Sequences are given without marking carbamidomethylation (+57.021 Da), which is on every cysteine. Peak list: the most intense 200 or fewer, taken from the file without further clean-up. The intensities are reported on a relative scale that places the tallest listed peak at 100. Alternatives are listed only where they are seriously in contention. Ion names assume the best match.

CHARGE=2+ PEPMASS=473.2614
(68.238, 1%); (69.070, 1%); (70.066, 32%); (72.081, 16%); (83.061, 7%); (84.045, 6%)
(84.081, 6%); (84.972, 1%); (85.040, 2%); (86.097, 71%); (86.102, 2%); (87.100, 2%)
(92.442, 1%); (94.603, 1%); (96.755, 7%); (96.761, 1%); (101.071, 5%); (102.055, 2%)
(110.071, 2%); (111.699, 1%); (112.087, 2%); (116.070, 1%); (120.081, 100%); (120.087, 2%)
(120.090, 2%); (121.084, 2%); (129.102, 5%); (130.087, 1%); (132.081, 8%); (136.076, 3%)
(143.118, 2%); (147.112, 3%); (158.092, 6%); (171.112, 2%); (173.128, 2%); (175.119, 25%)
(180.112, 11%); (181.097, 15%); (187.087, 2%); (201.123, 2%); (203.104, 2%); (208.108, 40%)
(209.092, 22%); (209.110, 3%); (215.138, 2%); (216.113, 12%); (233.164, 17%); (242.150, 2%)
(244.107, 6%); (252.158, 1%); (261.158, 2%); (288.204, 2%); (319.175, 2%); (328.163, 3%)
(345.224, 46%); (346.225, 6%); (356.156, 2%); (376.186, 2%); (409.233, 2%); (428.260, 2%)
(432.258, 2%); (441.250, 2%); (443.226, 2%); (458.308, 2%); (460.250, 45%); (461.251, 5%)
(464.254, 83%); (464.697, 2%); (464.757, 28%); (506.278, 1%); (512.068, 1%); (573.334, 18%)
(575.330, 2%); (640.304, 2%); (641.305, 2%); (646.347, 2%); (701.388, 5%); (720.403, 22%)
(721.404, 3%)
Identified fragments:
175.119,y1 +R
288.204,y2 +L
345.224,y3 +G
460.250,y4 +D
573.334,y5 +L
720.403,y6 +F
409.233,y7²⁺ +P
158.092,y1-NH3
443.226,y4-NH3
208.108,b2-H2O
209.092,b2-NH3
356.156,b3-NH3
640.304,b6-H2O
101.071,a1
464.254,parent-H2O²⁺
143.118,int GL-CO
171.112,int GL
233.164,int FL-CO
261.158,int FL
376.186,int FLD
70.066,immonium P
84.045,immonium Q-NH3
86.097,immonium L/I
112.087,immonium R-NH3
120.081,immonium F
87.100,immonium L/I iso1
121.084,immonium F iso1
209.110,b2-H2O iso1
346.225,y3 iso1
461.251,y4 iso1
464.757,parent-H2O²⁺ iso1
721.404,y6 iso1
What it could be:
1. QPFLDGLR: confident
Modifications: none | Theoretical neutral mass: 944.5080 Da | Backbone bonds with an ion: 7 of 7 | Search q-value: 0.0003 | Order not fixed by the main ion series: none

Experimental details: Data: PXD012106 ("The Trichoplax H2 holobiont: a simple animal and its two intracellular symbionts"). Sample origin: Trichoplax sp. H2. The sample: material: whole animals. Protein cleavage by trypsin. Instrument: Q Exactive (fragmentation by HCD).